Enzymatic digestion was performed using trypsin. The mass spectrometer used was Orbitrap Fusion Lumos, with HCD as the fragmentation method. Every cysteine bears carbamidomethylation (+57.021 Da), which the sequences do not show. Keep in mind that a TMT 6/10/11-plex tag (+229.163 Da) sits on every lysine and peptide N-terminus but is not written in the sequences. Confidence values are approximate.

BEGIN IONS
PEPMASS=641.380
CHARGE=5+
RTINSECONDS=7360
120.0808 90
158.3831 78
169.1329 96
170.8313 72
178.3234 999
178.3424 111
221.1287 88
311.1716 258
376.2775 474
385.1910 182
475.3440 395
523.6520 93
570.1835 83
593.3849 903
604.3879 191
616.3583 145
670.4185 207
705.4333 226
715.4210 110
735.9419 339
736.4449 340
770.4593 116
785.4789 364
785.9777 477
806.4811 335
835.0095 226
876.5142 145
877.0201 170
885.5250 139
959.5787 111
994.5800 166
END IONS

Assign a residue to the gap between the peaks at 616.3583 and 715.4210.
Spacing 99.0627 -> valine (V), residue mass 99.0684.

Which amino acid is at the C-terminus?
Lysine (K).

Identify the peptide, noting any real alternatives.
VETGVLKPGMVVTFAPVNVTTEVK
Confidence: 99%
Not ruled out: none

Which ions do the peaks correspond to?
376.2775 y1, 475.3440 y2, 604.3879 y3, 705.4333 y4, 806.4811 y5, 616.3583 b4, 715.4210 b5, 593.3849 b7(2+), 670.4185 b9(2+), 735.9419 b10(2+), 785.4789 b11(2+), 835.0095 b12(2+), 885.5250 b13(2+), 994.5800 b15(2+), 877.0201 b13-NH3(2+), 311.1716 int(PVN), 385.1910 int(PGMV), 120.0808 immonium F, 736.4449 b10(2+) 13C, 785.9777 b11(2+) 13C

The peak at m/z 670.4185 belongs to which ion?
Assignment for m/z 670.4185: b9(2+), i.e. the first 9 residues (VETGVLKPG), charge 2+.

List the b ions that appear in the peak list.
b4, b5, b7, b9, b10, b11, b12, b13 and b15.

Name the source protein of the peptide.
Elongation factor 1-alpha 1 (EEF1A1, P68104), residues 267 to 290 (other genes whose proteins hold it: 1).

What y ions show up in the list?
y1, y2, y3, y4 and y5.